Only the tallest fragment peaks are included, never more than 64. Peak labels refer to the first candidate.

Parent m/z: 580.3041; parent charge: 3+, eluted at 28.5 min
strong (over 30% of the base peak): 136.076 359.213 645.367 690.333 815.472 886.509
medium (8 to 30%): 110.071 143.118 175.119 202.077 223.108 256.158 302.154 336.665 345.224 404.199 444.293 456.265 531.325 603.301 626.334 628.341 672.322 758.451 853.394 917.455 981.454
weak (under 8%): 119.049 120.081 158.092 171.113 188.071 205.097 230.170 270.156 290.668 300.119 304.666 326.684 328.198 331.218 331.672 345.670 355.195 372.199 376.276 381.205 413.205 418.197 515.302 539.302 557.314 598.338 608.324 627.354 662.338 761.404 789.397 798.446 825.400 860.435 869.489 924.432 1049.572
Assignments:
| m/z | ion |
|---|---|
| 175.12 | y1 +R |
| 345.22 | y3 +GL |
| 444.29 | y4 +V |
| 531.33 | y5 +S |
| 645.37 | y6 +N |
| 758.45 | y7 +I |
| 815.47 | y8 +G |
| 886.51 | y9 +A |
| 1049.57 | y10 +Y |
| 359.21 | b1 +[TMT6plex]-E |
| 456.27 | b2 +P |
| 603.30 | b3 +M[Oxidation] |
| 690.33 | b4 +S |
| 853.39 | b5 +Y |
| 924.43 | b6 +A |
| 981.45 | b7 +G |
| 158.09 | y1-NH3 |
| 328.20 | y3-NH3 |
| 627.35 | y6-H2O |
| 628.34 | y6-NH3 |
| 798.45 | y8-NH3 |
| 869.49 | y9-NH3 |
| 539.30 | b3-CH4SO |
| 626.33 | b4-CH4SO |
| 672.32 | b4-H2O |
| 789.40 | b5-CH4SO |
| 860.44 | b6-CH4SO |
| 917.46 | b7-CH4SO |
| 331.22 | a1 |
| 662.34 | a4 |
| 825.40 | a5 |
| 143.12 | int. GI-CO |
| 171.11 | int. GI |
| 136.08 | Y immonium |
| 230.17 | tag ion |
Best match: [TMT6plex]-EPM[Oxidation]SYAGINSVGLR
Assignment confidence: firm
Mods: a TMT 6/10/11-plex tag on the N-terminus and oxidation on M3; Molecular formula: C72[13C]4H124N19[15N]O24S; Theoretical neutral mass: 1737.8923 Da; Bond coverage: 12 of 13; Measured neutral mass: 1737.890 Da; Order taken from the database: G12-L13

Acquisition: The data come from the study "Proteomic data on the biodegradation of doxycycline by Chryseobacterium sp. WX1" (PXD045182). Taxonomy: Chryseobacterium sp. P567. Recorded for this sample: strain: WX1; material: cells; time: 24 h; medium: doxycycline degradation medium. enzyme=trypsin. Run on Orbitrap Exploris 480, fragmented with HCD.